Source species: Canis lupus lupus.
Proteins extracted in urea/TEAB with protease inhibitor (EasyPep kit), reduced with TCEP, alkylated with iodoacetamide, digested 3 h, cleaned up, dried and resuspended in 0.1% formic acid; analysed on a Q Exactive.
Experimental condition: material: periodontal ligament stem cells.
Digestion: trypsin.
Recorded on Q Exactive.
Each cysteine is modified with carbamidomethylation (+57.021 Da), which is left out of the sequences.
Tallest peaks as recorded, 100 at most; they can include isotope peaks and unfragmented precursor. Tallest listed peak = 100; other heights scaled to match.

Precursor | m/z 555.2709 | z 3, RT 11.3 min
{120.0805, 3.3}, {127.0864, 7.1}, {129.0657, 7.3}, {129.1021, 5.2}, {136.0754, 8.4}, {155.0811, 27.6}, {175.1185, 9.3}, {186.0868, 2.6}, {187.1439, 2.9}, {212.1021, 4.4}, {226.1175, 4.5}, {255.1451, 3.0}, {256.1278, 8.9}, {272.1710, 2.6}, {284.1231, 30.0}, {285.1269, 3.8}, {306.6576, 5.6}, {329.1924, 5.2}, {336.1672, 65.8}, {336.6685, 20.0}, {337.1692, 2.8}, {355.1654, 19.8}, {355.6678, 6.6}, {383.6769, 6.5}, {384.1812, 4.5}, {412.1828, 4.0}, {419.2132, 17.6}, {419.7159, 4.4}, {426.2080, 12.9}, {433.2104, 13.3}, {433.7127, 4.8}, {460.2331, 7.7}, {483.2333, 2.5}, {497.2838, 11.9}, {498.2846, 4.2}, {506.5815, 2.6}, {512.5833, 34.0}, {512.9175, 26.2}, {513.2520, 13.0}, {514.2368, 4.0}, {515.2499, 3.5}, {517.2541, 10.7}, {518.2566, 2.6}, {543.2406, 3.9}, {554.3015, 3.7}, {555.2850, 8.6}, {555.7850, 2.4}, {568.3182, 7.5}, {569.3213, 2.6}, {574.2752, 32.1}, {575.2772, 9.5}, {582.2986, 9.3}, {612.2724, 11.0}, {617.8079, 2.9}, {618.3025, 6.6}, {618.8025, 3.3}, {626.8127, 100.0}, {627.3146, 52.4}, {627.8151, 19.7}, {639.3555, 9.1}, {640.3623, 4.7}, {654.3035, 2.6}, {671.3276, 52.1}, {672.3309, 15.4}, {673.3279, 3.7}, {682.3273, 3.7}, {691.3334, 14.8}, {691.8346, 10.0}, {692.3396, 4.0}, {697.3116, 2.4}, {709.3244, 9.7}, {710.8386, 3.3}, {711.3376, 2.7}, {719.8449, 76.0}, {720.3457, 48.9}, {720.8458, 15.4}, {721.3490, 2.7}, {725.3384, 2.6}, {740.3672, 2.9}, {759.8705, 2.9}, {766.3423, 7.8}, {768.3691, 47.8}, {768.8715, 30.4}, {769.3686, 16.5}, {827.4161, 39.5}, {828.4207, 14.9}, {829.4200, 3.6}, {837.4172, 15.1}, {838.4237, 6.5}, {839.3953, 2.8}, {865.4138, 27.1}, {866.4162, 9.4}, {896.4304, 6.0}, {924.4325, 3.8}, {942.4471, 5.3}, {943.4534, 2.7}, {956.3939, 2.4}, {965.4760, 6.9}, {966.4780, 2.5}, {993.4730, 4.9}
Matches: {"GAPGEPGRDGVPGGPGMR": 0.99}
PTMs: none
Molecular formula: C68H110N24O23S
Calculated mass: 1662.7896 Da
Error: +0.7 ppm
Intensity explained: 76%
Bond coverage: 11 of 17
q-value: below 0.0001
From protein: Collagen type III alpha 1 chain (COL3A1, A0A8C0MYN9)
Residues: 519-536
Taxon: Canis lupus
Fragment assignments: PG-CO internal = 127.09 | b2 = 129.07 | PG internal = 155.08 | y1 = 175.12 | PGG internal = 212.10 | b3 = 226.12 | PGE internal = 284.12 | PGE internal isotope = 285.13 | y7++ = 336.17 | y7++ isotope = 336.67 | y7++ 2nd isotope = 337.17 | b5 = 412.18 | PGRD internal = 426.21 | y4 = 460.23 | PGRDG internal = 483.23 | y16+++ = 512.58 | y16+++ isotope = 512.92 | y16+++ 2nd isotope = 513.25 | y5 = 517.25 | y5 isotope = 518.26 | y6 = 574.28 | y6 isotope = 575.28 | PGRDGV internal = 582.30 | y13-H2O++ = 617.81 | y13-NH3++ = 618.30 | y13-NH3++ isotope = 618.80 | y13++ = 626.81 | y13++ isotope = 627.31 | y13++ 2nd isotope = 627.82 | y7-NH3 = 654.30 | y7 = 671.33 | y7 isotope = 672.33 | y7 2nd isotope = 673.33 | y14-H2O++ = 682.33 | y14++ = 691.33 | y14++ isotope = 691.83 | y14++ 2nd isotope = 692.34 | y15-H2O++ = 710.84 | y15-H2O++ isotope = 711.34 | y15++ = 719.84 | y15++ isotope = 720.35 | y15++ 2nd isotope = 720.85 | y15++ 3rd isotope = 721.35 | y16++ = 768.37 | y16++ isotope = 768.87 | y16++ 2nd isotope = 769.37 | y9 = 827.42 | y9 isotope = 828.42 | y9 2nd isotope = 829.42 | y10-H2O = 924.43 | y10 = 942.45 | y10 isotope = 943.45 | a11 = 965.48 | a11 isotope = 966.48 | b11 = 993.47